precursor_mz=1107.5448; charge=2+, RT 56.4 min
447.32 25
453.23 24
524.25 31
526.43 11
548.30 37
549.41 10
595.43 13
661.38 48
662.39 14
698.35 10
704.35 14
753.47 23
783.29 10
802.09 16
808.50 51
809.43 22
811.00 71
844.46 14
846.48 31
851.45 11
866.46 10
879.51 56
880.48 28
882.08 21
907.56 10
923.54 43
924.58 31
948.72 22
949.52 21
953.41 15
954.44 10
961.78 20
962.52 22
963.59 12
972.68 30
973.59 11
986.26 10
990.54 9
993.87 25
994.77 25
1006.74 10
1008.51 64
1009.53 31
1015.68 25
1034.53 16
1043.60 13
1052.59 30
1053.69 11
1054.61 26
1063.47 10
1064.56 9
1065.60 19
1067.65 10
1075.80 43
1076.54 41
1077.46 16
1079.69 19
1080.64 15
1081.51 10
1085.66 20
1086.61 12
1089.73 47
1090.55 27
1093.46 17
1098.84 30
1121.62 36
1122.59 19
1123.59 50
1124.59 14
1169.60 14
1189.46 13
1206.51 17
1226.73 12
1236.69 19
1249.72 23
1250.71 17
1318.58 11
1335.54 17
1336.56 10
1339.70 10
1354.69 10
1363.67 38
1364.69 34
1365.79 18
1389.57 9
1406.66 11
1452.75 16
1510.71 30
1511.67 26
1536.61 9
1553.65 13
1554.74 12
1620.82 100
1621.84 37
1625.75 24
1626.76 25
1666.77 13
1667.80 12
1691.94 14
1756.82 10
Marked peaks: y4 (447.32) | y5 +T (548.30) | y6 +L (661.38) | y7 +F (808.50) | y8 +A (879.51) | y9 +E (1008.51) | y10 +L (1121.62) | y11 +Q (1249.72) | y12 +N (1363.67) | y13 +F (1510.71) | y14 +D (1625.75) | y15 +M (1756.82) | y18²⁺ +SAD (1015.68) | b7 (704.35) | b8 +F (851.45) | b10 +NQ (1093.46) | b11 +L (1206.51) | b12 +E (1335.54) | b13 +A (1406.66) | b14 +F (1553.65) | b15 +L (1666.77) | y9-H2O (990.54) | b12-NH3 (1318.58) | b13-NH3 (1389.57) | y5 M+1 (549.41) | y6 M+1 (662.39) | y7 M+1 (809.43) | y8 M+1 (880.48) | y9 M+1 (1009.53) | y10 M+1 (1122.59) | y11 M+1 (1250.71) | b12 M+1 (1336.56) | y12 M+1 (1364.69) | y13 M+1 (1511.67) | b14 M+1 (1554.74) | y14 M+1 (1626.76) | b15 M+1 (1667.80)
Proposed sequence: IASADMDFNQLEAFLTAQTK (confidence 0.99)
Modifications: none; Neutral mass: 2213.075 Da; Specificity: one end was not made by the enzyme; Order not fixed by the main ion series: I1-A2, S3-D5, A17-K20

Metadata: Sample conditions: run type: standard; material: synthetic tryptic peptide pool. The peptide ions were fragmented by CID; the mass spectrometer was Orbitrap Fusion ETD. Fragment m/z values are accurate only to about 0.5. Origin: chemical peptide synthesis.